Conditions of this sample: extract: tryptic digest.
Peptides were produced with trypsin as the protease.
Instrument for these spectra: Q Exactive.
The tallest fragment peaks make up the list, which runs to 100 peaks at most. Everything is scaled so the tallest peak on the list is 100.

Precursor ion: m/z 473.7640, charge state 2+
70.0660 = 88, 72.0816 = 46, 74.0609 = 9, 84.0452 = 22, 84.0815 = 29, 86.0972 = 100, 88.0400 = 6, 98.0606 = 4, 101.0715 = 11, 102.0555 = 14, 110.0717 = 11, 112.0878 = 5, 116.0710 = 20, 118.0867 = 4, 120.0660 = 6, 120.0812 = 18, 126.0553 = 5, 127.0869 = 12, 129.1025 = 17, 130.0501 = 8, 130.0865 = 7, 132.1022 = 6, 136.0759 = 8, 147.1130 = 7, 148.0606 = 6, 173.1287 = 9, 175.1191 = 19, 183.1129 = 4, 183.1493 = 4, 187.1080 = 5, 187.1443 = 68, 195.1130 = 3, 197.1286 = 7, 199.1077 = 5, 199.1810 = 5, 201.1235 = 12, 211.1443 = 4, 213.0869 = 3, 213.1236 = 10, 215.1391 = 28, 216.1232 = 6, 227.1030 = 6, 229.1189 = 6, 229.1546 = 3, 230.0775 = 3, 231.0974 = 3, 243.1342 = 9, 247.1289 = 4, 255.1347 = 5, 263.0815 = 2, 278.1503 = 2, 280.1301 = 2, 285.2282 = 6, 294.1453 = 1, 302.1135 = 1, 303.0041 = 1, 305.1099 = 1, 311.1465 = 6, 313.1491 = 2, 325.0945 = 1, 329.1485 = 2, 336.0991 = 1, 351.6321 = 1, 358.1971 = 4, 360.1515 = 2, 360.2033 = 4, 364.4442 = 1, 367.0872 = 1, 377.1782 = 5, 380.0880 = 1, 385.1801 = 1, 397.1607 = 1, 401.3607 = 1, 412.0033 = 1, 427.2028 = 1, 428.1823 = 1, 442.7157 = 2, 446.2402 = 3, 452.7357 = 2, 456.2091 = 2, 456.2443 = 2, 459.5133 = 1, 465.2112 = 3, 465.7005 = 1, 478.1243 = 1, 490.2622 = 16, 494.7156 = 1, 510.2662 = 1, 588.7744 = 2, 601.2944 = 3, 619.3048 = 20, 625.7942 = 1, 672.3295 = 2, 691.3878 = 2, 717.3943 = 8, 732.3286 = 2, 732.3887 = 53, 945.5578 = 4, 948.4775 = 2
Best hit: TLLELSDR (99%)
Molecular formula: C40H71N11O15; Error: +0.4 ppm; Cleavages seen: 5 of 7; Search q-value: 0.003; Protein match: Very-long-chain (3R)-3-hydroxyacyl-CoA dehydratase (RDWZM_005209, A0A9Q0M5P8); Order taken from the database: T1-L2, S6-D7
Fragment matches: a1 = 74.0609 | Imm-E-H2O = 84.0452 | Imm-L/I = 86.0972 | Imm-D = 88.0400 | Imm-E = 102.0555 | Imm-R-NH3 = 112.0878 | y1 = 175.1191 | a2 = 187.1443 | b2-H2O = 197.1286 | b2 = 215.1391 | y3-NH3 = 360.1515 | y3 = 377.1782 | y4 = 490.2622 | y5-H2O = 601.2944 | y5 = 619.3048 | y6 = 732.3887